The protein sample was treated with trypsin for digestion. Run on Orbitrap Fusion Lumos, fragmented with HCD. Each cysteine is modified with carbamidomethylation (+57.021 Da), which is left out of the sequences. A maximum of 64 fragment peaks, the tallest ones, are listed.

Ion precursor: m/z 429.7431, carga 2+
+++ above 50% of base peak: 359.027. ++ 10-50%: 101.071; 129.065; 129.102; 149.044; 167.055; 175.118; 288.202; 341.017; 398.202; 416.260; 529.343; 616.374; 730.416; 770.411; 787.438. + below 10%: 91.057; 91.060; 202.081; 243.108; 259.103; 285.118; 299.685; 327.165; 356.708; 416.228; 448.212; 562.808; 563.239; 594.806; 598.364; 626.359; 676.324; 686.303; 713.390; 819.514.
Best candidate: AGNSLQLR
Estimated confidence: 99%
Could also be: none in contention
Modifications: none | Elemental formula: C35H63N13O12 | Matched intensity: 56% | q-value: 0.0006 | Neutral mass: 857.472 Da | Stretches of unproven order: none
Marked peaks: a2 101.071 | b2 129.065 | y1 175.118 | int. NS 202.081 | b3 243.108 | int. GNS 259.103 | y2 288.202 | y5-H2O^2 299.685 | y6-H2O^2 356.708 | y3 416.260 | y4 529.343 | y5-H2O 598.364 | y5 616.374 | y6-NH3 713.390 | y6 730.416 | y7-NH3 770.411 | y7 787.438